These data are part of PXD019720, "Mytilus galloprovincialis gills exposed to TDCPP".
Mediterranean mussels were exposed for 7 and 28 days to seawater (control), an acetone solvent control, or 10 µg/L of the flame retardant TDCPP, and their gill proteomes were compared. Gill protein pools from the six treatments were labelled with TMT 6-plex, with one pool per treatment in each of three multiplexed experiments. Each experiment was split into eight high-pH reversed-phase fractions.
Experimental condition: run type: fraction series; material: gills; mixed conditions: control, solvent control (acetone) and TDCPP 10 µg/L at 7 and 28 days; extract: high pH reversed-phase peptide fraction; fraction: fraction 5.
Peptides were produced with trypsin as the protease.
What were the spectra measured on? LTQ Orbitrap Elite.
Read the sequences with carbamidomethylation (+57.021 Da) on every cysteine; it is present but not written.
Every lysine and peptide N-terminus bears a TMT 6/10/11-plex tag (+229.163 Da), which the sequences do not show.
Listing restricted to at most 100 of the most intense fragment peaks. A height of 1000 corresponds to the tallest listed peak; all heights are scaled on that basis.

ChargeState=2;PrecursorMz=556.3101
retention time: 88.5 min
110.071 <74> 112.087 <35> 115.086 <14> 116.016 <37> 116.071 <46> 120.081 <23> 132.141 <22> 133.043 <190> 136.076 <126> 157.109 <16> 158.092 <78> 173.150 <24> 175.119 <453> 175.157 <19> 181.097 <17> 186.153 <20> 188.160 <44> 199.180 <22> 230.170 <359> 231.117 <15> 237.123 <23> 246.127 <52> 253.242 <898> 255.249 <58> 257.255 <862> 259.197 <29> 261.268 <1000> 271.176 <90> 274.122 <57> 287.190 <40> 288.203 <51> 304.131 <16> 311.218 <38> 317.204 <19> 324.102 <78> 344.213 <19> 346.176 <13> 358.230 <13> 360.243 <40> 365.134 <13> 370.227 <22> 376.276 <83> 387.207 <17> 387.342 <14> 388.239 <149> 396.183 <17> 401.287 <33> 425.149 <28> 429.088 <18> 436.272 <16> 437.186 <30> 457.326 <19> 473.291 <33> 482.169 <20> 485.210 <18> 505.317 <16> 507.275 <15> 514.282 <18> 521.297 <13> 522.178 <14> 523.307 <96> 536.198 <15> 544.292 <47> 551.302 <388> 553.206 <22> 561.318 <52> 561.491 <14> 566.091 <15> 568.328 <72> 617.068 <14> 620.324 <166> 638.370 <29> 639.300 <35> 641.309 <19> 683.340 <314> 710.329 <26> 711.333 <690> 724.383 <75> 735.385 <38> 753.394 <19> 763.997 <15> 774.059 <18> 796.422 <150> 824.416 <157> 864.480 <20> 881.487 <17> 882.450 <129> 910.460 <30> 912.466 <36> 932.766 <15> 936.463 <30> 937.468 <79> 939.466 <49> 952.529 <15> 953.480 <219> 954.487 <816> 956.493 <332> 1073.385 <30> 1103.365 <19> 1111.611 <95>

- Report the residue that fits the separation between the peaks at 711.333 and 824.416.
  The observed gap, 113.083, agrees with the residue mass of leucine or isoleucine (L/I), 113.084.

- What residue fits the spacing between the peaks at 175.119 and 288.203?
  That is a gap of 113.084, so it matches leucine or isoleucine (L/I) (residue mass 113.084).

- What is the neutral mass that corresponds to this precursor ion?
  With 1.00728 as the proton mass, (m/z − 1.00728) × 2 = 1110.606 Da.

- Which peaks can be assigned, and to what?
  b4+ = 711.333 | y1+ = 175.119 | b3+ = 551.302 | cleaved tag = 230.170 | a4+ = 683.340 | Imm-C(cam) = 133.043 | b5+ = 824.416 | a5+ = 796.422 | b2+ = 388.239 | Imm-Y = 136.076 | a3+ = 523.307 | precursor+ = 1111.611 | y2-NH3+ = 271.176 | y1-NH3+ = 158.092 | y5+ = 724.383 | y4+ = 561.318 | y2+ = 288.203 | y4-NH3+ = 544.292 | a2+ = 360.243 | b1+ = 287.190 | Imm-R-NH3 = 112.087 | y3+ = 401.287 | YCI internal = 437.186 | a1+ = 259.197 | TYC internal = 425.149 | b2-H2O+ = 370.227 | CIL internal = 387.207 | y1-H2O+ = 157.109

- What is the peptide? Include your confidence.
  GTYCILR
Estimated probability: 99%

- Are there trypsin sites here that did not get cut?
  Missed cleavages: none.